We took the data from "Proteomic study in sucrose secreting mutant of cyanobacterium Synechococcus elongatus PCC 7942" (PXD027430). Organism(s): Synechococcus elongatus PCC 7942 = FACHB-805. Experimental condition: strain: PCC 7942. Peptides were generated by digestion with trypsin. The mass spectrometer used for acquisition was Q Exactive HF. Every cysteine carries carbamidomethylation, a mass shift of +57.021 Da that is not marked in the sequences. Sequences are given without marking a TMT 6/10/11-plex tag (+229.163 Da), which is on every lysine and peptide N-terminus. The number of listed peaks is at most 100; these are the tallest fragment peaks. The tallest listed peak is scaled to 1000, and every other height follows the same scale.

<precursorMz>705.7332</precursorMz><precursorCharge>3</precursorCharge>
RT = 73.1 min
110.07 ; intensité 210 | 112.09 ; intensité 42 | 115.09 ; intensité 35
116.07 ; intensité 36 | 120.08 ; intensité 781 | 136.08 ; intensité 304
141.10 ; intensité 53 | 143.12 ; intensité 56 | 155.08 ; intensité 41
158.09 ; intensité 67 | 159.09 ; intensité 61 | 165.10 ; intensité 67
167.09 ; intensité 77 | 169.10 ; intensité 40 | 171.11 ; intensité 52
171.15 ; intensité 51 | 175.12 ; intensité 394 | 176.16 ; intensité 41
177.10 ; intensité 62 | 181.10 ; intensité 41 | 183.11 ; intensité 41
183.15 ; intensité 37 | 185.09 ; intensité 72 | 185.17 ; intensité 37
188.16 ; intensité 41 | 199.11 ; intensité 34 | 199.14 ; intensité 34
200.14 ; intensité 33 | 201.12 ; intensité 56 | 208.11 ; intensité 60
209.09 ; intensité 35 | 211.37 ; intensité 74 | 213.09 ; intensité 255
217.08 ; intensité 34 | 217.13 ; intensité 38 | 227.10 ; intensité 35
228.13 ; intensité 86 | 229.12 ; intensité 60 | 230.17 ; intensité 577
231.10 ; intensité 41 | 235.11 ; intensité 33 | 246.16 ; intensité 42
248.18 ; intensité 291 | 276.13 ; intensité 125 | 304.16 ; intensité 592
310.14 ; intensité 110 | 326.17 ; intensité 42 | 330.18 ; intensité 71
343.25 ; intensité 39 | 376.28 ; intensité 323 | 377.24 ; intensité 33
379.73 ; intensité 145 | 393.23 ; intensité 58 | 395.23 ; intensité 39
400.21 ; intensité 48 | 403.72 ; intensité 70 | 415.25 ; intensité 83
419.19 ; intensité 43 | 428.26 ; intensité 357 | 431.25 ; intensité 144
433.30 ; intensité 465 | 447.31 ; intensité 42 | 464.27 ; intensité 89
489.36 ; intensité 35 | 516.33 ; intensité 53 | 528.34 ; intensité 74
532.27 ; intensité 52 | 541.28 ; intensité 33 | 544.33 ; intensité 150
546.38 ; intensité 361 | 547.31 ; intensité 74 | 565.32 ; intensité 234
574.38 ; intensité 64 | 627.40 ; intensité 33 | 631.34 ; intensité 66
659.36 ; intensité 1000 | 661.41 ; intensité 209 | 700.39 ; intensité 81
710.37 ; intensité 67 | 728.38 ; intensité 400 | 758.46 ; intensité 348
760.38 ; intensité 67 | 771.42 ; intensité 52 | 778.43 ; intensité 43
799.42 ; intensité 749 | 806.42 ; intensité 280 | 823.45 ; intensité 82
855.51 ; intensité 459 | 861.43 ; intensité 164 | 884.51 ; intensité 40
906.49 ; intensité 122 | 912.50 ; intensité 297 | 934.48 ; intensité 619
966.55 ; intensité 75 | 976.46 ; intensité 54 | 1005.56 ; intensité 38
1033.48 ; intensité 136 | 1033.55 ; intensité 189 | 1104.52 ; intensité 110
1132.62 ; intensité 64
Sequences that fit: {"SNLDFQVVQPPDIGK": 0.99}
PTMs: only the fixed ones | Precursor error: +0.0 ppm | Neutral mass: 2114.178 Da | Stretches of unproven order: S1-N2
Assignments: y1 = 376.28, y2 = 433.30, y3 = 546.38, y4 = 661.41, y5 = 758.46, y5 2+ = 379.73, y6 = 855.51, y6 2+ = 428.26, b2 = 431.25, b3 = 544.33, b4 = 659.36, b5 = 806.42, b6 = 934.48, b7 = 1033.55, b8 = 1132.62, y7-NH3 = 966.55, a3 = 516.33, a5 = 778.43, a6 = 906.49, a7 = 1005.56, int(IG-CO) = 143.12, int(IG) = 171.11, int(VV-CO) = 171.15, int(PD-CO) = 185.09, int(VV) = 199.14, int(NL-CO) = 200.14, int(LD-CO) = 201.12, int(PD) = 213.09, int(NL) = 228.13, int(LD) = 229.12, int(FQ) = 276.13, int(PPD) = 310.14, int(PDI) = 326.17, F immonium = 120.08, whole tag = 230.17